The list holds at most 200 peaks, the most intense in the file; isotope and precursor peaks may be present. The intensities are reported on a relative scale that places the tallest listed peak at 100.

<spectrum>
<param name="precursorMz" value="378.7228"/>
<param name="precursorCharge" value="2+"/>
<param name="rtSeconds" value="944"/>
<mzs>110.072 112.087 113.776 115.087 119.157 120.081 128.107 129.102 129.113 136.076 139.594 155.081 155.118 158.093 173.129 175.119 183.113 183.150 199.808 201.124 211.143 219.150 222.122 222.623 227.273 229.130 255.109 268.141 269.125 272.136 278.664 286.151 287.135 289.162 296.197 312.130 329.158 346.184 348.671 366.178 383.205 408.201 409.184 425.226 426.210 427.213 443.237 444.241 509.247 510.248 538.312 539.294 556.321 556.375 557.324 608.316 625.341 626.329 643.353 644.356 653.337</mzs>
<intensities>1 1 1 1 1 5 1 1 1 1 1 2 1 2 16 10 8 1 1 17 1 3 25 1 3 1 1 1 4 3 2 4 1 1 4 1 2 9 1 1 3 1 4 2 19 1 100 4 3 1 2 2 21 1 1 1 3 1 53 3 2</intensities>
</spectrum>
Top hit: ISLPGNR
Reliability: almost certain
Modified residues: none; Calculated mass: 755.4290 Da; Error: +2.7 ppm; Intensity explained: 87%; Backbone bonds with an ion: 6 of 6; Neutral mass: 755.431 Da; Order taken from the database: none
Ions assigned:
m/z 175.119: y1
m/z 289.162: y2
m/z 346.184: y3
m/z 443.237: y4
m/z 222.122: y4²⁺
m/z 556.321: y5
m/z 278.664: y5²⁺
m/z 643.353: y6
m/z 201.124: b2
m/z 158.093: y1-NH3
m/z 272.136: y2-NH3
m/z 329.158: y3-NH3
m/z 425.226: y4-H2O
m/z 426.210: y4-NH3
m/z 539.294: y5-NH3
m/z 625.341: y6-H2O
m/z 626.329: y6-NH3
m/z 183.113: b2-H2O
m/z 296.197: b3-H2O
m/z 173.129: a2
m/z 155.081: internal PG
m/z 183.150: internal LP-CO
m/z 211.143: internal LP
m/z 269.125: internal PGN
m/z 112.087: imm. R-NH3
m/z 129.113: imm. R
m/z 222.623: y4²⁺+i
m/z 427.213: y4-NH3+i
m/z 444.241: y4+i
m/z 557.324: y5+i
m/z 644.356: y6+i

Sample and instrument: The proteins had been digested by trypsin. Fragmentation mode: HCD.